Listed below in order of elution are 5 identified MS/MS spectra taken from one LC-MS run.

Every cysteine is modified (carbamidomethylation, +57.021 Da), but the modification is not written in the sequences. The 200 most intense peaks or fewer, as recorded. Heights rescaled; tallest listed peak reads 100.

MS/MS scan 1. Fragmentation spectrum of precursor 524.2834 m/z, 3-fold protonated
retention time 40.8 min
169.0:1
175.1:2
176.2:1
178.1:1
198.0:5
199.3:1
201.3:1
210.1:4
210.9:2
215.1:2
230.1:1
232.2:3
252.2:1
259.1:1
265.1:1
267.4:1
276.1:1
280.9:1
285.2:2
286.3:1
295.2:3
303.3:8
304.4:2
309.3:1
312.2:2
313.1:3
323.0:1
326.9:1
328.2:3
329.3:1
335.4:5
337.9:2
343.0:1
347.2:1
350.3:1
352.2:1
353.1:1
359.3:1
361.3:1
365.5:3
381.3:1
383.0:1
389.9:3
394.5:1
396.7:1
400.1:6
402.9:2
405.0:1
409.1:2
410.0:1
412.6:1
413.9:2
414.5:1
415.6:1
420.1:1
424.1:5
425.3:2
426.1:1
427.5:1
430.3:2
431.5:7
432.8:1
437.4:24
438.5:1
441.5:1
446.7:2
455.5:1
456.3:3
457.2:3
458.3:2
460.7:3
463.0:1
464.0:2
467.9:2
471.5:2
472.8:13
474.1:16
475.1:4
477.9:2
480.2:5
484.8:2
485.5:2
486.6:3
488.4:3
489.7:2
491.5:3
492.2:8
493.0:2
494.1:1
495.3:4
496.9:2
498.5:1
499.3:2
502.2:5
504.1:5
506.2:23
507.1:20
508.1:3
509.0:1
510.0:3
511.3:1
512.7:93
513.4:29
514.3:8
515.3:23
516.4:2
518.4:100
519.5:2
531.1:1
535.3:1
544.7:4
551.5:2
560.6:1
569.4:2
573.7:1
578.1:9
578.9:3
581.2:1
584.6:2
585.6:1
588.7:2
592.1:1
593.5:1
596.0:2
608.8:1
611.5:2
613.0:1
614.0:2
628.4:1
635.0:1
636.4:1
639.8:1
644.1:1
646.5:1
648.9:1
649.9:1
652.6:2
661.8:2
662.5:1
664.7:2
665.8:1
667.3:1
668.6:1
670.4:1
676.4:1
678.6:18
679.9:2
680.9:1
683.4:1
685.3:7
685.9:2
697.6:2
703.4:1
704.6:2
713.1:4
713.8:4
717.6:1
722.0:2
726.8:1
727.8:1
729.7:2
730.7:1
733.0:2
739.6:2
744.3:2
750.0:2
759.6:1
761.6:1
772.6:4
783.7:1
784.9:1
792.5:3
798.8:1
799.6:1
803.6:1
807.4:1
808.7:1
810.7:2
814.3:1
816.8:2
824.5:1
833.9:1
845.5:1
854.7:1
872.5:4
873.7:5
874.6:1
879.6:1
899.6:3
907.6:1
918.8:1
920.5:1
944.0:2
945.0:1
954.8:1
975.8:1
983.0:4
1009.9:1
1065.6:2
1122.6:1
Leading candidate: QSSNLPAGSGQLKAGR, probability 99%
Assignments: y(2) +GR = 232.2, y(4) +KA = 431.5, y(9) = 873.7, y(9)++ = 437.4, y(10)++ +A = 472.8, y(12)++ +LP = 578.1, y(14)++ +SN = 678.6, y(15)++ +S = 722.0, b(10) = 899.6, y(11)-H2O++ = 512.7, b(5)-NH3 = 513.4, precursor-H2O+++ = 518.4, b(5)-NH3 13C = 514.3, y(9) 13C = 874.6

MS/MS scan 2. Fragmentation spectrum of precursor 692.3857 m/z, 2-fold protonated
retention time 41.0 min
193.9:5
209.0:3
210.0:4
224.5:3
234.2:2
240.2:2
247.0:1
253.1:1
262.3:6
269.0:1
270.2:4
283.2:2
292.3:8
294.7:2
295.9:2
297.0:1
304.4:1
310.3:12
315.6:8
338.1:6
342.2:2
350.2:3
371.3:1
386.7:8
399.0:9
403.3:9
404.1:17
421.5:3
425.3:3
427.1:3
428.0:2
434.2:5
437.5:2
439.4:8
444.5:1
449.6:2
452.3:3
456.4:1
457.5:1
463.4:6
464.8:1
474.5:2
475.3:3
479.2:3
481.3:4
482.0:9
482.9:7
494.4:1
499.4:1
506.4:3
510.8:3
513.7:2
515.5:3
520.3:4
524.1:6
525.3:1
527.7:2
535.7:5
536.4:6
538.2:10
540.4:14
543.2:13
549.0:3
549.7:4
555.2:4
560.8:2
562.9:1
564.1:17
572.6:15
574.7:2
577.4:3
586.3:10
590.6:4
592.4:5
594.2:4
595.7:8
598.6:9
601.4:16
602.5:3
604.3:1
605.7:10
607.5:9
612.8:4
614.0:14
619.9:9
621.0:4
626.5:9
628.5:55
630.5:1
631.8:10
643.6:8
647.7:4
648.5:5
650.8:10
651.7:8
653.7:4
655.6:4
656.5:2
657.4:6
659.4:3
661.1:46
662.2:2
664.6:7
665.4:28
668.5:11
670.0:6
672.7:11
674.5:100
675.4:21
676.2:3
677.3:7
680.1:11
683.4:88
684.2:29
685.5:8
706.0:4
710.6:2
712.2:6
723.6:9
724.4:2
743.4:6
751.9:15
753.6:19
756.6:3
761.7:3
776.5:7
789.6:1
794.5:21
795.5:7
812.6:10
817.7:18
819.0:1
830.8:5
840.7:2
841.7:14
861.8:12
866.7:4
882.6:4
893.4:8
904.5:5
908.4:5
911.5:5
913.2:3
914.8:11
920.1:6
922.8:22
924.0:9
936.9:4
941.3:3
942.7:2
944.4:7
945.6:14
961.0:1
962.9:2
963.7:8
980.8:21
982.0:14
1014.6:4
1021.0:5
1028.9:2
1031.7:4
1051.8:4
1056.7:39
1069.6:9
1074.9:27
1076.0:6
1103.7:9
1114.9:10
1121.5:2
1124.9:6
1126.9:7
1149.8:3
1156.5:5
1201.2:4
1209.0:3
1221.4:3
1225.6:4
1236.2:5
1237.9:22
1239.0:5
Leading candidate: ASVGFKAGVKEYK, probability 99%
Assignments: y(2) +YK = 310.3, y(3) +E = 439.4, y(6) +GVK = 723.6, y(7) +A = 794.5, y(8) +K = 922.8, y(9) +F = 1069.6, y(10) +G = 1126.9, y(10)++ = 564.1, b(6) = 590.6, b(9) +AGV = 817.7, b(10) +K = 945.6, b(11) +E = 1074.9, b(12) +Y = 1237.9, y(9)-H2O = 1051.8, b(6)-H2O = 572.6, b(7)-H2O = 643.6, b(11)-H2O = 1056.7, precursor-H2O++ = 683.4, y(6) 13C = 724.4, y(7) 13C = 795.5, b(11) 13C = 1076.0, b(12) 13C = 1239.0

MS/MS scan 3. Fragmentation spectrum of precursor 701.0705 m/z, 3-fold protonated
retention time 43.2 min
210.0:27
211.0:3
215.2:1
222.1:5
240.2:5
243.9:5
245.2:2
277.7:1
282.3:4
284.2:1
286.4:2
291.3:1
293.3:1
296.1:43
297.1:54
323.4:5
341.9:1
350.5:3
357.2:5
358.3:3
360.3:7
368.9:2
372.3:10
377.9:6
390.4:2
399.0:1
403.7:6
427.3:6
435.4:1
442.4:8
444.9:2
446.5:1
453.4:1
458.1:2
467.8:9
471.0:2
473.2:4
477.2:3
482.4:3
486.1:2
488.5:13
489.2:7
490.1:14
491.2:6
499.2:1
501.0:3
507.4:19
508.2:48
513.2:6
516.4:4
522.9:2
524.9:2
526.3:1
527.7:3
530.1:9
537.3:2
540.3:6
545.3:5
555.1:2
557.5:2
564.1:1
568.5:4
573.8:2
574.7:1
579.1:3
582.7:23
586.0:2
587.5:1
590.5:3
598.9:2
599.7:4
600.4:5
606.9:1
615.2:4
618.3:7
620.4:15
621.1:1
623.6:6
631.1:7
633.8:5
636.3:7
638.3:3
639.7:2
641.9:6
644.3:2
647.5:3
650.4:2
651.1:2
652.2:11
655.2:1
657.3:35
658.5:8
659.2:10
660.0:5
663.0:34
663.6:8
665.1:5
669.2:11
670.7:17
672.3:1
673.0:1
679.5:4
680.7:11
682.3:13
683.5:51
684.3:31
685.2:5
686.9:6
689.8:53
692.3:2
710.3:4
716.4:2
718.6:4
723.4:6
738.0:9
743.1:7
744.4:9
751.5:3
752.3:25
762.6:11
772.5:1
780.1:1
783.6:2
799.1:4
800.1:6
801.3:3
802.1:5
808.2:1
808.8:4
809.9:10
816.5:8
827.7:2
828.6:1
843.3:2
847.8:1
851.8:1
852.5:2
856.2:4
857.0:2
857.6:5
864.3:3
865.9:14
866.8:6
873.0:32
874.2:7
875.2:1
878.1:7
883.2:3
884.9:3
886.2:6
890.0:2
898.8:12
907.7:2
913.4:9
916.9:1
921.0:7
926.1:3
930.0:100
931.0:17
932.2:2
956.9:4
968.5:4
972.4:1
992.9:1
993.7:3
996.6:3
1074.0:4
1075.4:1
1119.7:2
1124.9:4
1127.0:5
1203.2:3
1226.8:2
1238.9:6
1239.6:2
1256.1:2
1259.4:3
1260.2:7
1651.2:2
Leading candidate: DKLNKYGRPLLGCTIKPK, probability 98%
Assignments: y(3) +KPK = 372.3, y(12)++ = 670.7, y(13)++ +Y = 752.3, y(15)++ +NK = 873.0, y(15)+++ = 582.7, y(17)++ +KL = 993.7, y(17)+++ = 663.0, b(3) +DKL = 357.2, b(6) +NKY = 762.6, b(8)++ +GR = 488.5, b(15)++ = 865.9, b(6)-H2O = 744.4, y(16)+++ or b(16)+++ = 620.4, y(16)++ or b(16)++ = 930.0

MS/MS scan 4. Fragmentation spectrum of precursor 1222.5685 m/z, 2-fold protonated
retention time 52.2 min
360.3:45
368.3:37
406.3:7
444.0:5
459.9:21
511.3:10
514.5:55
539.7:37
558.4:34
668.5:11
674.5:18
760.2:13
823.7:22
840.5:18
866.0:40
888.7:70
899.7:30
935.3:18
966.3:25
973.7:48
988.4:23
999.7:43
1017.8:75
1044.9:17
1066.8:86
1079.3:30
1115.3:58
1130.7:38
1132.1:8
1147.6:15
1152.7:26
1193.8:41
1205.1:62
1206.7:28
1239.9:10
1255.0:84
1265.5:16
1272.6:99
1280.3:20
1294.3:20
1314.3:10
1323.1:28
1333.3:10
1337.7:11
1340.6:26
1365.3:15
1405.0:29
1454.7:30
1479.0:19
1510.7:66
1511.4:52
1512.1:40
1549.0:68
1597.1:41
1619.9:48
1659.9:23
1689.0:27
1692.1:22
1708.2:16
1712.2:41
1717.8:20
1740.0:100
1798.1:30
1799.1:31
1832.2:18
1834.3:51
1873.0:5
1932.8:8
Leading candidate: SEAAAAFGNDGCYLEKFVQNPR, probability 90%
Assignments: y(4) = 514.5, y(7) +KFV = 888.7, y(8) +E = 1017.8, y(9) +L = 1130.7, y(12) +GCY = 1510.7, y(14) +ND = 1740.0, y(19)++ = 1079.3, b(17) = 1832.2, b(18)++ +V = 966.3, y(3)-H2O = 368.3, b(11)-H2O = 973.7

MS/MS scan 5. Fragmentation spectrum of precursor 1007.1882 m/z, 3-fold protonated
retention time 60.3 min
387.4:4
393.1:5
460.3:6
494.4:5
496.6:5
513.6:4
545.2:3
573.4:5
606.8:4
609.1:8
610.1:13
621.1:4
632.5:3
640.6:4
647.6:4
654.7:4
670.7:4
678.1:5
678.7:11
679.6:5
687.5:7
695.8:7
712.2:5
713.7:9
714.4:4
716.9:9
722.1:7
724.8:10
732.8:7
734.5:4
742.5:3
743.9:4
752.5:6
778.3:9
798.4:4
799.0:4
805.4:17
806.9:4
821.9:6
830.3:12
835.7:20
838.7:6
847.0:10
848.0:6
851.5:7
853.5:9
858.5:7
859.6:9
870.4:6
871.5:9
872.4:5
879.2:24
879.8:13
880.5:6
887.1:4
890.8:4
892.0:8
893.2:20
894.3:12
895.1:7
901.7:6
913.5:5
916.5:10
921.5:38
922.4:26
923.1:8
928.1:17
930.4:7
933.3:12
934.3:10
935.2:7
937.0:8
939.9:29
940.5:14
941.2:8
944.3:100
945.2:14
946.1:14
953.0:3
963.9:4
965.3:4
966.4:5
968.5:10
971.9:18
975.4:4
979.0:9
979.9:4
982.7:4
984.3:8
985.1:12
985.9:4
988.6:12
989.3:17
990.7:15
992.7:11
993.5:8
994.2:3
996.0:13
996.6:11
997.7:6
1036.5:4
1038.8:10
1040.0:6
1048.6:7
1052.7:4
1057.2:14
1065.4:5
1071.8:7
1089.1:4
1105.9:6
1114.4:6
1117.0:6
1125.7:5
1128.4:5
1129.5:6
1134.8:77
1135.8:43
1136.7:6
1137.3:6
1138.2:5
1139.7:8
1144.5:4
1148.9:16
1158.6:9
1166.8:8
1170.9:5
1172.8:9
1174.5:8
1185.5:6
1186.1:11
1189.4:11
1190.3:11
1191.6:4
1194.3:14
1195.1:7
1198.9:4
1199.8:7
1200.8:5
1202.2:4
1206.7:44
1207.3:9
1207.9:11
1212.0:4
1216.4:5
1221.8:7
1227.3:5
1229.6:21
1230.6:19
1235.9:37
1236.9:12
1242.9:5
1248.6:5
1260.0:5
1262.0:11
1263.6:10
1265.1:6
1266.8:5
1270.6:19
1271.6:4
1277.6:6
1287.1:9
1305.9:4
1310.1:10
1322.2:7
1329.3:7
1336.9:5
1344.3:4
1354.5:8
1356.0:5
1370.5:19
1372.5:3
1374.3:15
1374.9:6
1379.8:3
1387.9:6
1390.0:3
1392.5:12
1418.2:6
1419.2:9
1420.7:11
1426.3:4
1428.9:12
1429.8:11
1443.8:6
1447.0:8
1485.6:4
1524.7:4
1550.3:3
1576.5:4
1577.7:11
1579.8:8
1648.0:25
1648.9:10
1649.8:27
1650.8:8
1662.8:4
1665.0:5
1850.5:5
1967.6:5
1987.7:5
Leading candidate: GQYDVALCKIDEAIAHTPTVIDLYSVK, probability 98%
Assignments: y(4) = 496.6, y(10) = 1134.8, y(11) +T = 1235.9, y(16)++ = 879.2, y(19)++ +KID = 1057.2, y(22)++ +ALC = 1229.6, y(26)+++ = 988.6, b(11) = 1263.6, b(15) = 1648.0, b(16)++ +H = 893.2, b(21)++ = 1148.9, y(13)-H2O++ = 713.7, y(10) 13C = 1135.8, y(11) 13C = 1236.9, b(15) 13C = 1648.9

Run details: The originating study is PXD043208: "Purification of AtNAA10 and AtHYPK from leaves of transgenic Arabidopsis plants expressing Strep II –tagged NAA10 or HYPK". Sample origin: Arabidopsis thaliana. Strep II-tagged NAA10 (in Col-0 background) and HYPK (in hypk-3 mutant background) were expressed in transgenic Arabidopsis, and the tagged proteins were affinity-purified from leaves of six-week-old short-day soil-grown plants to identify interaction partners of the N-terminal acetyltransferase A complex by mass spectrometry. Sample conditions: material: leaf; time: 6 weeks after germination; medium: soil, short-day; extract: Strep-Tactin XT affinity pull-down eluate. Proteins were proteolysed with trypsin. Instrument = Q Exactive HF; fragmentation = CID. Fragments were measured at unit resolution, so match them within 0.5 m/z.